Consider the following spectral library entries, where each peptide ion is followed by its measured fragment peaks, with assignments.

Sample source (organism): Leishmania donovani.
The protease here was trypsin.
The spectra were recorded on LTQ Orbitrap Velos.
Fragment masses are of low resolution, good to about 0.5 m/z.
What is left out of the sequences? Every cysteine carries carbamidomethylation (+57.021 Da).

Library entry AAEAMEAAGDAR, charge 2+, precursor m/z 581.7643
175.04 143 (y1) | 199.07 106 | 200.99 115 | 227.12 127 | 229.11 121 (y2-NH3) | 242.09 110 |
246.12 948 (y2) | 254.13 137 (b3-H2O) | 255.12 166 | 273.10 108 | 312.31 114 | 314.09 122 |
340.11 141 | 343.14 127 (b4) | 361.18 343 (y3) | 365.15 138 | 398.12 153 | 403.15 195 |
407.11 204 | 418.19 754 (y4) | 456.24 110 (b5-H2O) | 466.41 164 | 467.15 249 | 474.19 379 (b5) |
478.15 112 | 489.25 692 (y5) | 493.29 211 | 495.18 183 | 501.77 199 | 508.21 140 |
510.88 218 (y10++) | 514.19 179 | 522.24 148 | 528.96 114 | 531.27 132 | 536.53 130 |
537.28 183 | 540.22 279 | 543.12 206 | 545.33 337 | 549.03 143 | 553.44 118 |
560.31 150 (y6) | 603.10 182 (b6) | 605.34 129 | 656.36 108 (b7-H2O) | 674.25 405 (b7) | 689.32 935 (y7) |
717.35 152 (a8) | 727.30 160 (b8-H2O) | 745.30 999 (b8) | 748.46 279 | 761.43 128 | 802.37 256 (b9) |
820.38 566 (y8) | 862.42 328 | 881.42 160 | 891.45 445 (y9) | 899.39 260 (b10-H2O) | 917.59 158 |
919.58 120 | 987.39 108 | 995.69 129 | 1100.07 151
Estimated confidence: near certain